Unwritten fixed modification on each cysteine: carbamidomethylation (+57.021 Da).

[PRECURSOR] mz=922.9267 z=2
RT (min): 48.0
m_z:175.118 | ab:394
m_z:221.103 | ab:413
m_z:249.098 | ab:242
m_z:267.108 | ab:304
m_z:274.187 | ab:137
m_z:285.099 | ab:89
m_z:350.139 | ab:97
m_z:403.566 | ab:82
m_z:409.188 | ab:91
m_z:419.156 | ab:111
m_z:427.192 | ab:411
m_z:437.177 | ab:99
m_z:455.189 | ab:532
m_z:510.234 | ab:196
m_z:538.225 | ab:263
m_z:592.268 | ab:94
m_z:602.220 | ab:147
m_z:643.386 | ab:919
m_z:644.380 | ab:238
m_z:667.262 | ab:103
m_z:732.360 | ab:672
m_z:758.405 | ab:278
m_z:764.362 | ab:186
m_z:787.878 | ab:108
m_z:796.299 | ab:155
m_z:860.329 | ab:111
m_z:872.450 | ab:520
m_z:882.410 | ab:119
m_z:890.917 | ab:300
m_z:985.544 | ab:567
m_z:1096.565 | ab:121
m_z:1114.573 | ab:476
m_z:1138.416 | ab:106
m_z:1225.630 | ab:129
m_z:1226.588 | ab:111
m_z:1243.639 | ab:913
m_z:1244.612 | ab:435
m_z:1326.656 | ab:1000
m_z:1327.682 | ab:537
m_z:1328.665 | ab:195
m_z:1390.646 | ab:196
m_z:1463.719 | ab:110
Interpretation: STEHM(+15.99)EELNDQQIVR 99%
Modified residues: oxidation on M5
Elemental formula: C74H121N23O30S
Calculated monoisotopic mass: 1843.8370 Da
Error: +1.0 ppm
Organism: Streptococcus pneumoniae
Explained peaks: 175.12 -> y1 | 274.19 -> y2 | 643.39 -> y5 | 758.41 -> y6 | 872.45 -> y7 | 985.54 -> y8 | 1114.57 -> y9 | 1243.64 -> y10 | 1390.65 -> y11 | 764.36 -> y12++ | 455.19 -> b4 | 602.22 -> b5 | 1096.57 -> y9-H2O | 1225.63 -> y10-H2O | 1226.59 -> y10-NH3 | 1326.66 -> y11-CH4SO | 1463.72 -> y12-CH4SO | 732.36 -> y12-CH4SO++ | 437.18 -> b4-H2O | 538.23 -> b5-CH4SO | 667.26 -> b6-CH4SO | 427.19 -> a4 | 890.92 -> precursor-CH4SO++ | 249.10 -> EH-H2O internal | 267.11 -> EH internal | 285.10 -> HM(+15.99) internal

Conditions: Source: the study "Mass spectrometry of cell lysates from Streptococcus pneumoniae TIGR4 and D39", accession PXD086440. Species listed for the study: Streptococcus pneumoniae TIGR4 and Streptococcus pneumoniae D39. Experimental condition: strain: D39; genotype: wild type; material: cell lysate; extract: size-exclusion fractions 4-5, >10 kDa, SDS-PAGE band. The peptides come from proteins digested with trypsin. The instrument was Q Exactive HF.